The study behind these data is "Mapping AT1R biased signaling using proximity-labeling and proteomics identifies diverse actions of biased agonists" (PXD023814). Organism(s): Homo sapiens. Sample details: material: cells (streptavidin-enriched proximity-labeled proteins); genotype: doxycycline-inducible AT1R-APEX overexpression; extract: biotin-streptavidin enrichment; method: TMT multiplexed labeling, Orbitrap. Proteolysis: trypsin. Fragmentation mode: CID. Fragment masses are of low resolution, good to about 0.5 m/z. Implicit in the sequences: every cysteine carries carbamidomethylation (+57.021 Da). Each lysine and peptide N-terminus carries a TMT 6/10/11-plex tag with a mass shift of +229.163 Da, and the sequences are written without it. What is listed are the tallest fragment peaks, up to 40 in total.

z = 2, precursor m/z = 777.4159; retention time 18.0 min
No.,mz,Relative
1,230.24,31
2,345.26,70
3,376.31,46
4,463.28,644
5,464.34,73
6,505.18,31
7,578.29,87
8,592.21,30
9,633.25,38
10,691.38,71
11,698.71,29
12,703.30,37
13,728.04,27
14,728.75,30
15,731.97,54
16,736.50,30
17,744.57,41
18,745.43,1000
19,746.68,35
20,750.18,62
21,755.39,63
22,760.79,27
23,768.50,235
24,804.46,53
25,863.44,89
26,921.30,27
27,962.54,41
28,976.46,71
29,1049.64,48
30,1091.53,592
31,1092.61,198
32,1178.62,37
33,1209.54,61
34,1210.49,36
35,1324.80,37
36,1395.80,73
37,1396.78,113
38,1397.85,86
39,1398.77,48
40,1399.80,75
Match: DCSGTLLDSK, probability 0.99
Calculated mass: 1552.8173 Da
Precursor mass error: -0.0 ppm
Intensity explained: 58%
Bond coverage: 8 of 9
From protein: Netrin receptor UNC5B (UNC5B, Q8IZJ1)
Species: Homo sapiens
Neutral mass: 1552.817 Da
Residues the ladder does not order: G4-T5
Explained peaks:
mz,ion
345.26,b1+
376.31,y1+
463.28,y2+
464.34,y2+ M+1
505.18,b2+
578.29,y3+
592.21,b3+
691.38,y4+
750.18,b5+
768.50,precursor-H2O++
804.46,y5+
863.44,b6+
962.54,y7+
976.46,b7+
1049.64,y8+
1091.53,b8+
1092.61,b8+ M+1
1178.62,b9+
1209.54,y9+
1210.49,y9+ M+1